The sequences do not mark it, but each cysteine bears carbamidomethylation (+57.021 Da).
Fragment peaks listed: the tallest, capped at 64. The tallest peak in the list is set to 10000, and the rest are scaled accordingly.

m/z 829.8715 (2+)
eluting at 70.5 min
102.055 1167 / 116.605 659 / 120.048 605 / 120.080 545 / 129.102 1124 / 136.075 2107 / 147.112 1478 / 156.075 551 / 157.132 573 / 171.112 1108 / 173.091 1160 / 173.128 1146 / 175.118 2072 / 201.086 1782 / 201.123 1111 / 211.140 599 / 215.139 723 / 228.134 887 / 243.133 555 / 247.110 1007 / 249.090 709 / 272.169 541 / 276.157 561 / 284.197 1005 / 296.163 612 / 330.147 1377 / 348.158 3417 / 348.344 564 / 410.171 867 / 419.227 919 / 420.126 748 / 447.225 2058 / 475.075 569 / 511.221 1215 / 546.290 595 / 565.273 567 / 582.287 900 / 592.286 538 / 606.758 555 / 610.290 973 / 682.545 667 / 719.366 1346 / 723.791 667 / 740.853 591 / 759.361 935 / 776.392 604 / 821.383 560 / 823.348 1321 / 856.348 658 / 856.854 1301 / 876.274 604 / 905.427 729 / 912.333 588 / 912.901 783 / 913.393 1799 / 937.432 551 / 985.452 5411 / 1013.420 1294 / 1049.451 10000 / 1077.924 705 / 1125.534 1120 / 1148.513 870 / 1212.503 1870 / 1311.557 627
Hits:
* VTM(+15.99)VYPEPFCM(+15.99)PR (confident, 99%)
Explained intensity: 54%
Backbone bonds with an ion: 7 of 12
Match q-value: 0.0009
Neutral mass: 1657.728 Da
Order not shown by the fragments: V1-T2, P6-E7, P8-M11
Fragment annotation: 175.12 (y1), 272.17 (y2), 823.35 (y6), 1049.45 (y8), 1212.50 (y9), 606.76 (y9 2+), 201.12 (b2), 348.16 (b3), 447.23 (b4), 610.29 (b5), 759.36 (y6-CH4SO), 985.45 (y8-CH4SO), 1148.51 (y9-CH4SO), 330.15 (b3-H2O), 546.29 (b5-CH4SO), 592.29 (b5-H2O), 173.13 (a2), 410.17 (M(+15.99)VY internal), 511.22 (TM(+15.99)VY internal), 102.06 (imm. E), 120.08 (imm. F), 136.08 (imm. Y)

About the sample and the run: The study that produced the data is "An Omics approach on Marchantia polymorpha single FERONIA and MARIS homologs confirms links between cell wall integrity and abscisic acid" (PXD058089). Species: Marchantia polymorpha. Sample conditions: run type: fraction series; material: thallus with rhizoids; pooled conditions: Tak-1, Tak-2, Mpfer-1, Mpmri-1; extract: strong cation exchange fractionation; fraction: SCX fraction 6. Proteins were subjected to digestion with trypsin. The mass spectrometer used was Q Exactive Plus, with HCD as the fragmentation method.